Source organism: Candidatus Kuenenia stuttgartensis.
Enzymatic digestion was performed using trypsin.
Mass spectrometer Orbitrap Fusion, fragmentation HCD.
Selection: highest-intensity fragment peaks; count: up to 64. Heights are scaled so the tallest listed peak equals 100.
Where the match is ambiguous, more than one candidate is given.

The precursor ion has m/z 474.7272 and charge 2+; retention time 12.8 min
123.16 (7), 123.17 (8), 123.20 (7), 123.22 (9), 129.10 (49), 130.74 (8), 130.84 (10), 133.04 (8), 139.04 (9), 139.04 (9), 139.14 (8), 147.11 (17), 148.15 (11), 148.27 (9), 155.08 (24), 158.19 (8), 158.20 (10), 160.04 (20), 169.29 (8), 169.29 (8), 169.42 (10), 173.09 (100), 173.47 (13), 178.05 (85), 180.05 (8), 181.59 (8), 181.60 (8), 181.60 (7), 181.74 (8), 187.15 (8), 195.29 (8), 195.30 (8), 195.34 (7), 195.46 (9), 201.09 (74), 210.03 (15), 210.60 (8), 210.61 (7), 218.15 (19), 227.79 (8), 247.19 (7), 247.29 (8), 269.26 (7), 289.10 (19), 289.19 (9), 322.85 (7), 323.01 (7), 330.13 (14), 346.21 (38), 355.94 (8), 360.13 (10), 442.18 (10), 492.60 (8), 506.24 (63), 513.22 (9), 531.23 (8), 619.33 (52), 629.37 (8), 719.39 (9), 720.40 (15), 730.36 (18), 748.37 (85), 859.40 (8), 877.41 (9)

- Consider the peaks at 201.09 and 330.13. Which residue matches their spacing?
  Here the gap is 129.04, a match for glutamate (E) with its residue mass of 129.04.

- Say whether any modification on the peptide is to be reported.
  Yes, the peptide is modified: carbamidomethylation on C5.

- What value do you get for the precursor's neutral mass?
  947.440 Da, which is the difference m/z − 1.00728 multiplied by 2.

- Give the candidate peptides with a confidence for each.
  AEELC[Carbamidomethyl]GAAK
Match confidence: 99%

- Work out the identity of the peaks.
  {"129.10": "y1-H2O", "133.04": "imm. C(cam)", "147.11": "y1", "173.09": "a2", "201.09": "b2", "218.15": "y2", "289.10": "internal-C[Carbamidomethyl]GA", "289.19": "y3", "330.13": "b3", "346.21": "y4", "360.13": "internal-C[Carbamidomethyl]GAA", "506.24": "y5", "619.33": "y6", "730.36": "y7-H2O", "748.37": "y7", "859.40": "y8-H2O", "877.41": "y8"}

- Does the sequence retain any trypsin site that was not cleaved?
  Missed cleavages: none.

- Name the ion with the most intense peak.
  The ion observed at m/z 173.09 is a2. It represents the first 2 residues (AE), charge 1+, minus CO.